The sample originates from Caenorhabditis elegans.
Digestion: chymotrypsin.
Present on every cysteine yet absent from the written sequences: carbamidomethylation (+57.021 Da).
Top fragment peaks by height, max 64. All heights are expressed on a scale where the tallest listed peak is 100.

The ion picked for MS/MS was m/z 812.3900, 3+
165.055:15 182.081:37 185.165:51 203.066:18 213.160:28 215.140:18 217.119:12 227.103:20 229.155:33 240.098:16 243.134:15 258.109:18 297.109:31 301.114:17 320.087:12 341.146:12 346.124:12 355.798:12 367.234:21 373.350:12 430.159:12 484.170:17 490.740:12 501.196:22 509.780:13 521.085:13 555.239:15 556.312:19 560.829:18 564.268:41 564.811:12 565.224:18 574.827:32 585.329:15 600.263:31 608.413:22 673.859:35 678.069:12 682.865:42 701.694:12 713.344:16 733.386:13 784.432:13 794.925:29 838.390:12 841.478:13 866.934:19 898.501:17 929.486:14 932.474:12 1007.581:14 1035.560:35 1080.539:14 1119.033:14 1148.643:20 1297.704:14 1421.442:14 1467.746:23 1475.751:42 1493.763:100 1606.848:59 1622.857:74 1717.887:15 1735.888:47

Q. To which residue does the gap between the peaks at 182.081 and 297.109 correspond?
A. Subtraction gives 115.028, which matches the residue mass of aspartate (D) (115.027).

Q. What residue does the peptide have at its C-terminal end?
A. Tyrosine, symbol Y.

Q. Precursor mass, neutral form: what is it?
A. Neutral mass: 2434.148 Da; formula: (m/z − 1.00728) × 3.

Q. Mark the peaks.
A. 182.08 [y1+], 203.07 [SD internal], 215.14 [a2+], 240.10 [EQ-H2O internal], 243.13 [b2+], 258.11 [EQ internal], 297.11 [y2+], 346.12 [TDE internal], 574.83 [b9++], 673.86 [b11-H2O++], 682.87 [b11++], 794.93 [b13-H2O++], 898.50 [b7+], 932.47 [b15++], 1035.56 [b8+], 1119.03 [b19-NH3++], 1148.64 [b9+], 1475.75 [b12-H2O+], 1493.76 [b12+], 1606.85 [b13+], 1717.89 [b14-H2O+], 1735.89 [b14+]

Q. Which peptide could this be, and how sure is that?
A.
1) EIEKRIEHITDEIEQSTSDY (high)